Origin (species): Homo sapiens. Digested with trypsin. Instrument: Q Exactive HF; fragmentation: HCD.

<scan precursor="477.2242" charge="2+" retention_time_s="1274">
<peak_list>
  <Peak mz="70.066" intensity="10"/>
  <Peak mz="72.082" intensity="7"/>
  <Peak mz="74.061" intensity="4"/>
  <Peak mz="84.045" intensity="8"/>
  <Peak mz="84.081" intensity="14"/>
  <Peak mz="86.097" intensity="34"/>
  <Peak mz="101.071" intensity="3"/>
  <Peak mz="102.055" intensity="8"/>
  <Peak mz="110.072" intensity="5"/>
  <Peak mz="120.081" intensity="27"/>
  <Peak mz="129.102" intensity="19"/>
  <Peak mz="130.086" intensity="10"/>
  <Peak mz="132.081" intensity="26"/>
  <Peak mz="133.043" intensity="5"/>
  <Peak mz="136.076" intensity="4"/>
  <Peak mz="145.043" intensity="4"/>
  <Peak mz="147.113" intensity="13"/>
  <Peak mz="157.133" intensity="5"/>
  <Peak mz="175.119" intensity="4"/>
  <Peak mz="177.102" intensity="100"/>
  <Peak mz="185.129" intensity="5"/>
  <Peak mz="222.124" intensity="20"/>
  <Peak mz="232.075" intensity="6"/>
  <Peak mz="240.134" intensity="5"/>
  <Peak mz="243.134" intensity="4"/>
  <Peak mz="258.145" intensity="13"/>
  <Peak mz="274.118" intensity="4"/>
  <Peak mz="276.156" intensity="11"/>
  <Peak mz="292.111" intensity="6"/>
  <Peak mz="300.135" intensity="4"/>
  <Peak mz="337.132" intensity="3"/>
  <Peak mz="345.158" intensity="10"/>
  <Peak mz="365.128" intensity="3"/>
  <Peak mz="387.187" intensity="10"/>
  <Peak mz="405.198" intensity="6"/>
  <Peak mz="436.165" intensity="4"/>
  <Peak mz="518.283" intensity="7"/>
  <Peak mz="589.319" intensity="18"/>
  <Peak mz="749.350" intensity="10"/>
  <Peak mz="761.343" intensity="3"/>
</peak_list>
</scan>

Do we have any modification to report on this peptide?
Yes, it is modified: carbamidomethylation on the N-terminus and carbamidomethylation on C2.

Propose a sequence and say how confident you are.
[Carbamidomethyl]-FC[Carbamidomethyl]ALEEK, high

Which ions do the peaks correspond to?
84.045 imm. E-H2O | 84.081 imm. K-NH3 | 86.097 imm. L/I | 102.055 imm. E | 120.081 imm. F | 129.102 y1-H2O | 130.086 y1-NH3 | 133.043 imm. C(cam) | 147.113 y1 | 157.133 internal-AL-CO | 177.102 a1 | 185.129 internal-AL | 232.075 internal-C[Carbamidomethyl]A | 243.134 internal-LE | 258.145 y2-H2O | 276.156 y2 | 337.132 a2 | 345.158 internal-C[Carbamidomethyl]AL | 365.128 b2 | 387.187 y3-H2O | 405.198 y3 | 436.165 b3 | 518.283 y4 | 589.319 y5 | 749.350 y6

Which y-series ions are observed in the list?
y1, y2, y3, y4, y5 and y6.

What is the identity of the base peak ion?
m/z 177.102 is a1: the first residue (F), charge 1+, minus CO.